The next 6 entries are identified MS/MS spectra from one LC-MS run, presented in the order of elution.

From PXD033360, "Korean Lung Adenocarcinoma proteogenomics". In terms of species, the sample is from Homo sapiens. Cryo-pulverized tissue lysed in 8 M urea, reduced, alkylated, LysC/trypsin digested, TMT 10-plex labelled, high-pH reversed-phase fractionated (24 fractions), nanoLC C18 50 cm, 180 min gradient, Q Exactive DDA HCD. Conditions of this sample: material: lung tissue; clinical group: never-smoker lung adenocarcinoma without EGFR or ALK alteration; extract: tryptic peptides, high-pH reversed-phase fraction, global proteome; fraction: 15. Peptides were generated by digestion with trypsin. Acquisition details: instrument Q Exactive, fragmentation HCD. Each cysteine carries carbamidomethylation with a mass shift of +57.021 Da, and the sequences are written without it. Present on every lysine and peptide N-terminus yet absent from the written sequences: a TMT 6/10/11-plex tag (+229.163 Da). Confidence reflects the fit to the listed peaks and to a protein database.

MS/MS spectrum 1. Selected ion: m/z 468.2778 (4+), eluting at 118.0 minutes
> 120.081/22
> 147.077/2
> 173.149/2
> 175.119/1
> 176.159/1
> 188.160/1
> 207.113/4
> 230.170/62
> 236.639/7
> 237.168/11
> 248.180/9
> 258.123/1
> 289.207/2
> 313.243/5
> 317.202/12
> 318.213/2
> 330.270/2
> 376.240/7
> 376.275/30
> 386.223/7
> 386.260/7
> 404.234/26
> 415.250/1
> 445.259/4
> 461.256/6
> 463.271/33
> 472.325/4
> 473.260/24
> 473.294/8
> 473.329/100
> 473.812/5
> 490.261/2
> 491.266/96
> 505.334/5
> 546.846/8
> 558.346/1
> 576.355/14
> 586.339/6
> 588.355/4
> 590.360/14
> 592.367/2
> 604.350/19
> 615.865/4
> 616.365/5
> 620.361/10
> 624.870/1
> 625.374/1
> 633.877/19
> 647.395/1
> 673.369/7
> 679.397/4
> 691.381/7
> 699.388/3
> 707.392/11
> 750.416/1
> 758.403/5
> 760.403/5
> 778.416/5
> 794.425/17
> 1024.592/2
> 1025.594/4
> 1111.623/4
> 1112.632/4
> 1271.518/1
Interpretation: SSSISSFKDPK
Match probability: 0.99
Could also be: none
Protein match: Plastin-2 (LCP1, P13796)
Matched peaks:
120.081  immonium F
230.170  tag ion
237.168  y2 2+
289.207  a1
317.202  b1
376.240  a2
376.275  y1
386.223  b2-H2O
404.234  b2
463.271  a3
473.260  b3-H2O
473.294  internal KD
473.329  y2
491.266  b3
505.334  internal FK
546.846  y5 2+
576.355  a4
586.339  b4-H2O
588.355  y3
590.360  y6 2+
592.367  internal SFK
604.350  b4
620.361  internal FKD
624.870  y7-H2O 2+
625.374  y7-H2O 2+ M+1
633.877  y7 2+
673.369  b5-H2O
679.397  internal SSFK
691.381  b5
699.388  b9 2+
707.392  internal SFKD
750.416  a6
760.403  b6-H2O
778.416  b6

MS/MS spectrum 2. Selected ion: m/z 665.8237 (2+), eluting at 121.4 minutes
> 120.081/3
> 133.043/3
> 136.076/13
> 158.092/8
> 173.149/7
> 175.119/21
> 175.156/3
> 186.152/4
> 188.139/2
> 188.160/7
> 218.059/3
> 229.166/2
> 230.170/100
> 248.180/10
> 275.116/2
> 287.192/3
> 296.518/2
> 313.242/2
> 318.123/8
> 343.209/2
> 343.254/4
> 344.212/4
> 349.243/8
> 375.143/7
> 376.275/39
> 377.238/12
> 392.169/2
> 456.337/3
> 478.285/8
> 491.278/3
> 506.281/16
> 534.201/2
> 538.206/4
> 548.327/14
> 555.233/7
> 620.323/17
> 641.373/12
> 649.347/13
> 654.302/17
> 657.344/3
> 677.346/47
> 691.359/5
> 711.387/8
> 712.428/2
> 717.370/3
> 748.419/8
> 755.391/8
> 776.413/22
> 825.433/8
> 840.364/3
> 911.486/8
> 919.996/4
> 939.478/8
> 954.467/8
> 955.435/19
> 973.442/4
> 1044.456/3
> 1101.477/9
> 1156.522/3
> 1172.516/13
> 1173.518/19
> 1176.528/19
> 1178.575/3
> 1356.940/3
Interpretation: GGFGEVYGCR
Match probability: 0.99
Could also be: none
Matched peaks:
120.081  immonium F
133.043  immonium C(cam)
136.076  immonium Y
158.092  y1-NH3
175.119  y1
230.170  tag ion
287.192  b1
318.123  y2-NH3
344.212  b2
375.143  y3-NH3
392.169  y3
491.278  b3
538.206  y4-NH3
555.233  y4
649.347  a5
654.302  y5
677.346  b5
748.419  a6
776.413  b6
840.364  y7
911.486  a7
939.478  b7
1044.456  y9
1156.522  b9

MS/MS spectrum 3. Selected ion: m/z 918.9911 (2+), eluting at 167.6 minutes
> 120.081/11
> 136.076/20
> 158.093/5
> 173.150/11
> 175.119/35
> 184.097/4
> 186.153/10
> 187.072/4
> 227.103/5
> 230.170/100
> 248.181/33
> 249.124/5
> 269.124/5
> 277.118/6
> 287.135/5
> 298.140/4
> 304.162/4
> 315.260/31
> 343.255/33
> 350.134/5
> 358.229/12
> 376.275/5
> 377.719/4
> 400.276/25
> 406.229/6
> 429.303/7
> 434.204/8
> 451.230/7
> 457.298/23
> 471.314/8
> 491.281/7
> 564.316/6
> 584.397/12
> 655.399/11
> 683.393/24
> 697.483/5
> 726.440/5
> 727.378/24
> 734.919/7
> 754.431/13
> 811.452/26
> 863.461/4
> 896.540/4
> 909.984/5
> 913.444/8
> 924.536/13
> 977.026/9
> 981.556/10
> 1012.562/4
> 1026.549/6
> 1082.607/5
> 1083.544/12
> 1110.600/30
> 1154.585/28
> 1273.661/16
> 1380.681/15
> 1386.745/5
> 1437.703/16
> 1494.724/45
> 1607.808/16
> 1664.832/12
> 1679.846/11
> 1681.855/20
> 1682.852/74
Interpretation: LGGPEAGLGEYLFER
Match probability: 0.99
Could also be: none
Protein match: Ferritin light chain (FTL, P02792)
Matched peaks:
120.081  immonium F
136.076  immonium Y
158.093  y1-NH3
175.119  y1
187.072  internal GE
227.103  internal PE
230.170  tag ion
249.124  internal FE-CO
277.118  internal FE
287.135  y2-NH3
298.140  internal PEA
304.162  y2
315.260  a1
343.255  b1
350.134  internal GEY
400.276  b2
429.303  a3
434.204  y3-NH3
451.230  y3
457.298  b3
564.316  y4
655.399  a5
683.393  b5
726.440  a6
727.378  y5
754.431  b6
811.452  b7
896.540  a8
909.984  precursor-H2O 2+
913.444  y7
924.536  b8
981.556  b9
1082.607  a10
1083.544  y9
1110.600  b10
1154.585  y10
1273.661  b11
1380.681  y12
1386.745  b12
1437.703  y13
1494.724  y14

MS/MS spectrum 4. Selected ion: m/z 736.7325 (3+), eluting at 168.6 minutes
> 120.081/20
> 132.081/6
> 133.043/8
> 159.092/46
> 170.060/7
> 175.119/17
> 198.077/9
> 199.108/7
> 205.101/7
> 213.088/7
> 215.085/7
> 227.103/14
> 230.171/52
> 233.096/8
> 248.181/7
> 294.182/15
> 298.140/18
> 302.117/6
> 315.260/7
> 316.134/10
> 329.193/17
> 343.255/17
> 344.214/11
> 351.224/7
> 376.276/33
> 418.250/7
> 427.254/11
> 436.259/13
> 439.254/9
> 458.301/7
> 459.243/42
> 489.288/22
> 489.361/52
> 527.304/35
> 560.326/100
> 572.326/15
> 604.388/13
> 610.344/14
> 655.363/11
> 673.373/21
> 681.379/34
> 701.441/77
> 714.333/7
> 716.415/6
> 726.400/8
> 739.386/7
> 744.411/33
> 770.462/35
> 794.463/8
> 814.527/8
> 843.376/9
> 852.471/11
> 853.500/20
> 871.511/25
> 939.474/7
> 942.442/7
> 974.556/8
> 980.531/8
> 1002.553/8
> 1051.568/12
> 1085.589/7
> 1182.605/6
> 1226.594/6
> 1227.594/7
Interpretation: STAAPLTMTMCLPDLK
Match probability: 0.99
Could also be: none
Protein match: GDP-fucose protein O-fucosyltransferase 1 (POFUT1, Q9H488)
Matched peaks:
133.043  immonium C(cam)
230.171  tag ion
294.182  y3-NH3 2+
351.224  y4 2+
376.276  y1
418.250  b2
439.254  internal LPDL
489.288  b3
489.361  y2
560.326  b4
604.388  y3
701.441  y4
770.462  b6
814.527  y5
853.500  b7-H2O
871.511  b7
974.556  y6
1002.553  b8
1085.589  b9-H2O

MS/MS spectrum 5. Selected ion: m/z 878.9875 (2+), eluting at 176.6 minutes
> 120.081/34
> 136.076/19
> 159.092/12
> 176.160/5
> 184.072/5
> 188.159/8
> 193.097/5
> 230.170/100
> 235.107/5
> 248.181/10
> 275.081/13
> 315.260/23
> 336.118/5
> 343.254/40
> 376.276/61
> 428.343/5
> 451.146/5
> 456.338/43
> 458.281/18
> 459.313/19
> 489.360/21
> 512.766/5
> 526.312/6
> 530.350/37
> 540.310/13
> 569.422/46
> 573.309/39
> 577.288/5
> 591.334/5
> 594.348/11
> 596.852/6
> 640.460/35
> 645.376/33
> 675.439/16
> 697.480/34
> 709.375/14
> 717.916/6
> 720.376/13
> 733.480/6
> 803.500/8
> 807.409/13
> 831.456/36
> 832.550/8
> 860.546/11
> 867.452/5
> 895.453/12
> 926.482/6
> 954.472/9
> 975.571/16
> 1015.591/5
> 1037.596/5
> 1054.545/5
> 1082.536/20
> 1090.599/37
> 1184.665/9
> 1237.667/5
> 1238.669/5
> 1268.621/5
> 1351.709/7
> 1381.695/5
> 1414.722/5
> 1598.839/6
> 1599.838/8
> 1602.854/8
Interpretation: IDDFSFQWLK
Match probability: 0.99
Could also be: none
Protein match: Toll-like receptor 3 (TLR3, O15455)
Matched peaks:
120.081  immonium F
159.092  immonium W
230.170  tag ion
315.260  a1
343.254  b1
376.276  y1
458.281  b2
489.360  y2
573.309  b3
675.439  y3
720.376  b4
803.500  y4
807.409  b5
926.482  a6
954.472  b6
1037.596  y6
1054.545  a7
1082.536  b7
1184.665  y7
1268.621  b8
1381.695  b9
1414.722  y9
Another precursor seems to contribute: LLLAGYDDFNCNIWDAM[Oxidation]K/3 at m/z 878.44, with b2 456.338, b3 569.422, y3 594.348, b4 640.460, b5 697.480, y4 709.375, b6 860.546, y5 895.453, b7 975.571, b8 1090.599, b9 1237.667, b10 1351.709

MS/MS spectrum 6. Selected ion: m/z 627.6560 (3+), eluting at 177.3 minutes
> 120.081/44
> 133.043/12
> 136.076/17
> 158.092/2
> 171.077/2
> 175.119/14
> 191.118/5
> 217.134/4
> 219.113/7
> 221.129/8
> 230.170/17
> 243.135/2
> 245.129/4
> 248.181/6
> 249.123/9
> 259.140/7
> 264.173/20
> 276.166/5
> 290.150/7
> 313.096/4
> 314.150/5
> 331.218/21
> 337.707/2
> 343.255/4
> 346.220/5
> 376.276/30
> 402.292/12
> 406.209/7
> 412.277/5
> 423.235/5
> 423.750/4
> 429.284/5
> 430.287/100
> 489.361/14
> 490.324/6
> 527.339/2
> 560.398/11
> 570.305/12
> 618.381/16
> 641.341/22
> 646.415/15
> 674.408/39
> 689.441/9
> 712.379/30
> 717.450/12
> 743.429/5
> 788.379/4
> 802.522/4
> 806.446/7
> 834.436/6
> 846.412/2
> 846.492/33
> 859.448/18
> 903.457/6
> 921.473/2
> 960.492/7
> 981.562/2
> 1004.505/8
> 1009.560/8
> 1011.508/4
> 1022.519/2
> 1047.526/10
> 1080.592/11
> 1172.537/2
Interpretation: TVPFCSTFAAFFTR
Match probability: 0.99
Could also be: none
Protein match: Transketolase (TKT, P29401)
Matched peaks:
120.081  immonium F
133.043  immonium C(cam)
158.092  y1-NH3
175.119  y1
191.118  internal FA-CO
217.134  internal PF-CO
219.113  internal FA
221.129  internal TF-CO
230.170  tag ion
245.129  internal PF
249.123  internal TF
259.140  y2-NH3
276.166  y2
290.150  internal FAA
331.218  b1
402.292  a2
406.209  y3-NH3
412.277  b2-H2O
423.235  y3
430.287  b2
527.339  b3
570.305  y4
641.341  y5
646.415  a4
674.408  b4
712.379  y6
806.446  a5
834.436  b5
859.448  y7
903.457  b6-H2O
921.473  b6
960.492  y8
1004.505  b7-H2O
1022.519  b7
1047.526  y9